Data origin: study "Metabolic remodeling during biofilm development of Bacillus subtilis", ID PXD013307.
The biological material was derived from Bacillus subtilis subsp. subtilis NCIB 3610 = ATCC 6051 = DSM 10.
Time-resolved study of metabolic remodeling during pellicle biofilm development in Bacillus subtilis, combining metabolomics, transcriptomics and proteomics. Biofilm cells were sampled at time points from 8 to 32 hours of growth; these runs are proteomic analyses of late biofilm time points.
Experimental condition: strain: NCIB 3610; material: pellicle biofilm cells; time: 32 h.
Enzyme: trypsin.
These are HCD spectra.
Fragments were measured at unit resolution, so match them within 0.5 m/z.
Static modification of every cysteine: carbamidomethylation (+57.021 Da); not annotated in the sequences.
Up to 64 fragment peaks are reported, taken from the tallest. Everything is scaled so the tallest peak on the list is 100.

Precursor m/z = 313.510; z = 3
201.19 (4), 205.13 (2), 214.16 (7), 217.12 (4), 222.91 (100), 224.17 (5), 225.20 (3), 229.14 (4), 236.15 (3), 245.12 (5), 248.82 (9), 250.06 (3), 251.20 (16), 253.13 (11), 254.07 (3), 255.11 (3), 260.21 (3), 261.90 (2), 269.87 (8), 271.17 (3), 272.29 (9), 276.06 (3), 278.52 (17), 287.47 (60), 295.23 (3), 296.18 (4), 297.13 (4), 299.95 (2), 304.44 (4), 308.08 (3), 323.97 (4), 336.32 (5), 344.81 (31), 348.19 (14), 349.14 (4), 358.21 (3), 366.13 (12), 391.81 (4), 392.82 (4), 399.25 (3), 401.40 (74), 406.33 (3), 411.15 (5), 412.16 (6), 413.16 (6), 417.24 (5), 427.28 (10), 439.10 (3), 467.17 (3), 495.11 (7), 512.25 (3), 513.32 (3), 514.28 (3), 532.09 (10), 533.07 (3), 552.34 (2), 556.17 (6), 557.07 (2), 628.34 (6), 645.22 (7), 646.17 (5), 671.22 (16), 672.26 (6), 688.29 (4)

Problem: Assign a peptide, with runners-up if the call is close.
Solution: HIDELRR (98%)

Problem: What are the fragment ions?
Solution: 222.91 = y3++ or a2+ | 251.20 = b2+ | 287.47 = y4++ | 344.81 = y5++ | 348.19 = b3-H2O+ | 366.13 = b3+ | 401.40 = y6++ | 427.28 = y3-NH3+ | 495.11 = b4+ | 671.22 = y5-NH3+ | 672.26 = y5-NH3+ isotope | 688.29 = y5+

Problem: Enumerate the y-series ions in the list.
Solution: y4, y5 and y6.

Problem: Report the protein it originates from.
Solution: UDP-N-acetylglucosamine 1-carboxyvinyltransferase 2 (murAB, P19670), residues 334 to 340.

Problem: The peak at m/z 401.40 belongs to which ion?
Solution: mz=401.40; ion=y6++; description=the last 6 residues (IDELRR), charge 2+

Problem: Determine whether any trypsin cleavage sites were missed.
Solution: 1 skipped, after R6.